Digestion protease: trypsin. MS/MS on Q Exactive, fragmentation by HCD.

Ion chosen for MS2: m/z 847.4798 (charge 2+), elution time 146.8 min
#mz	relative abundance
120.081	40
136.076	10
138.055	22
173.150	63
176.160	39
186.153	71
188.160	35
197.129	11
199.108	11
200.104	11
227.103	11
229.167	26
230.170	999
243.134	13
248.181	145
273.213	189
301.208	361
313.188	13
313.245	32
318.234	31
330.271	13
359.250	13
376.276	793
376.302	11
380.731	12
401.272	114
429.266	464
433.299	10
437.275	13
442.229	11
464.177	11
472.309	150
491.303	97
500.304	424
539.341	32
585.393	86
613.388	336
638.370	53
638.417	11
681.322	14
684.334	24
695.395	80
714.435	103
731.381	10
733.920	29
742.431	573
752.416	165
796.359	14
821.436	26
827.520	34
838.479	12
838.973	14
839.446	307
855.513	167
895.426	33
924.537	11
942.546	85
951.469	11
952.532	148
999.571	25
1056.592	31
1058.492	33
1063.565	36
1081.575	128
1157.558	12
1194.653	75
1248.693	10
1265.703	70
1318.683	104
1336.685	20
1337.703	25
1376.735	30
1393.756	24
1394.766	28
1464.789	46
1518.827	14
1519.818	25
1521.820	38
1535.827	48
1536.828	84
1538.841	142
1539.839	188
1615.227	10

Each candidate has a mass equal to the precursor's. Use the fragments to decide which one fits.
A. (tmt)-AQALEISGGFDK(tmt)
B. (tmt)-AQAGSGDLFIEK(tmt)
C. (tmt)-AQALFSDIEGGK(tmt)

(A)

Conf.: very strong, 99%
Identified fragments: 120.081 (immonium F); 200.104 (internal QA); 230.170 (tag ion); 243.134 (internal LE); 273.213 (a1); 301.208 (b1); 313.188 (internal QAL); 359.250 (y1-NH3); 376.276 (y1); 401.272 (a2); 429.266 (b2); 442.229 (internal QALE); 472.309 (a3); 491.303 (y2); 500.304 (b3); 585.393 (a4); 613.388 (b4); 638.370 (y3); 695.395 (y4); 714.435 (a5); 742.431 (b5); 752.416 (y5); 821.436 (y6-H2O); 827.520 (a6); 838.479 (precursor-H2O^2+); 838.973 (precursor-NH3^2+); 839.446 (y6); 855.513 (b6); 924.537 (b7-H2O); 942.546 (b7); 952.532 (y7); 999.571 (b8); 1056.592 (b9); 1063.565 (y8-H2O); 1081.575 (y8); 1194.653 (y9); 1265.703 (y10); 1318.683 (b11); 1376.735 (y11-NH3); 1393.756 (y11); 1394.766 (y11 13C)